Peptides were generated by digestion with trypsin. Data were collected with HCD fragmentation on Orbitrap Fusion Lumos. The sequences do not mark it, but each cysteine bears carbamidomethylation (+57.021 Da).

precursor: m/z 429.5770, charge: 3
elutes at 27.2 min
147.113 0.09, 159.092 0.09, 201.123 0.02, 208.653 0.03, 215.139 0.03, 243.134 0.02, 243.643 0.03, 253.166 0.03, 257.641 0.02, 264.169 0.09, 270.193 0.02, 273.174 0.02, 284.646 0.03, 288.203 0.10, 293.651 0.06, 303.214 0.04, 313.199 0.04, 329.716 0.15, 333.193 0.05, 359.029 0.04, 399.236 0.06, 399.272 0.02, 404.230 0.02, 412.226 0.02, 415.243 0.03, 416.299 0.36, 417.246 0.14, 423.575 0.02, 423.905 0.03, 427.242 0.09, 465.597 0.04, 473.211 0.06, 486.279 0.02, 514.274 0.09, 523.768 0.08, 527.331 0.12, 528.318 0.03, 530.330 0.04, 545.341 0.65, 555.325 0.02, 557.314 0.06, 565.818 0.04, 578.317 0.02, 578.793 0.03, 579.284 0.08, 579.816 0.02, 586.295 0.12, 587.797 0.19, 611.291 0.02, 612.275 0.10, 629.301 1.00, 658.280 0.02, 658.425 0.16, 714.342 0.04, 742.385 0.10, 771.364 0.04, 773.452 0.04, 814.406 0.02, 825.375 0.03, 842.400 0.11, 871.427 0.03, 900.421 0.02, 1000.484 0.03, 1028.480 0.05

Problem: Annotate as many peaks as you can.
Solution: y1+ +K = 147.113, y2+ +R = 303.214, y3+ +L = 416.299, y3++ = 208.653, y4+ +E = 545.341, y4++ = 273.174, y5+ +I = 658.425, y5++ = 329.716, y6+ +D = 773.452, y9++ +RNS = 565.818, b2+ +[Carbamyl]-LR = 313.199, b3+ +N = 427.242, b4+ +S = 514.274, b4++ = 257.641, b5+ +D = 629.301, b6+ +I = 742.385, b7+ +E = 871.427, y3-NH3+ = 399.272, y4-H2O+ = 527.331, y4-NH3+ = 528.318, y4-H2O++ = 264.169, b5-H2O+ = 611.291, b5-NH3+ = 612.275, a4+ = 486.279, precursor-H2O+++ = 423.575, precursor-NH3+++ = 423.905, IE-CO internal = 215.139, IE internal = 243.134, LR internal = 270.193, ELR internal = 399.236, RNSD internal = 473.211

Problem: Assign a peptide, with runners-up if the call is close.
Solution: [Carbamyl]-LRNSDIELRK (90%)

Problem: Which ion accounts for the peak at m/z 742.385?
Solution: The peak at m/z 742.385 is the ion b6+, which here means the first 6 residues (LRNSDI), charge 1+.

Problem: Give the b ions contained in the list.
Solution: b2, b3, b4, b5, b6 and b7.